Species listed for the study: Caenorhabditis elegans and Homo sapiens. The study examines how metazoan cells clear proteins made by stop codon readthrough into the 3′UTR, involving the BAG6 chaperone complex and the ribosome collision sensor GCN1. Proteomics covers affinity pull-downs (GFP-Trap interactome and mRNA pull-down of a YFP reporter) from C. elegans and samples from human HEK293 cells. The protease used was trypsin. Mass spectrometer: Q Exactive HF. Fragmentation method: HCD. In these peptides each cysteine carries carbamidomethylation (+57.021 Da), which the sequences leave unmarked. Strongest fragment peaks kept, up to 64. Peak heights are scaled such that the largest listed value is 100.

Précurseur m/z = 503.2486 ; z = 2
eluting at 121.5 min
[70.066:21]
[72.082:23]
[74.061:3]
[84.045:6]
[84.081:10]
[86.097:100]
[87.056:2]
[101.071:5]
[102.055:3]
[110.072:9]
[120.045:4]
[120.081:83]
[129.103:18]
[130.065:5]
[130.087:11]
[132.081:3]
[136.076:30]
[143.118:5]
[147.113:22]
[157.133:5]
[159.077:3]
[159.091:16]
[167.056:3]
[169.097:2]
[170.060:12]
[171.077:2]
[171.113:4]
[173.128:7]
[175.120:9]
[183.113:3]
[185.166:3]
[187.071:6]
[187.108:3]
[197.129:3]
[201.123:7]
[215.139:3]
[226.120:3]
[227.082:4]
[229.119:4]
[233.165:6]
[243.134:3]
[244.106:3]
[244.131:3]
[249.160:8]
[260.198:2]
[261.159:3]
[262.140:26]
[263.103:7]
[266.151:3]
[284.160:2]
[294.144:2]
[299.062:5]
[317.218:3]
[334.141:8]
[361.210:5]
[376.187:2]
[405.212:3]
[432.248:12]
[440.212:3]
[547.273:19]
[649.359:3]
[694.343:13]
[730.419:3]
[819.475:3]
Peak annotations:
y1 +K 147.11
y2 +D 262.14
y3 +V 361.21
y4 +A 432.25
y5 +D 547.27
y6 +F 694.34
y1-H2O 129.10
y1-NH3 130.09
y2-H2O 244.13
b3-H2O 294.14
a1 84.05
a2 171.08
a3 284.16
internal-AV-CO 143.12
internal-DA-CO 159.08
internal-AV 171.11
internal-SL-CO 173.13
internal-SL-H2O 183.11
internal-DA 187.07
internal-SL 201.12
internal-LF-CO 233.17
internal-LF 261.16
internal-FD 263.10
internal-FDA 334.14
internal-LFD 376.19
imm V 72.08
imm K-NH3 84.08
imm L/I 86.10
imm Q 101.07
imm F 120.08
Leading candidate: [Gln->pyro-Glu]-QSLFDAVDK (confidence 99%)
Molecular formula: C45H68N10O16
Theoretical neutral mass: 1004.4815 Da
Precursor error: +1.2 ppm
Intensity explained: 69%
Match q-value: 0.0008
Organism: Caenorhabditis elegans
Measured neutral mass: 1004.483 Da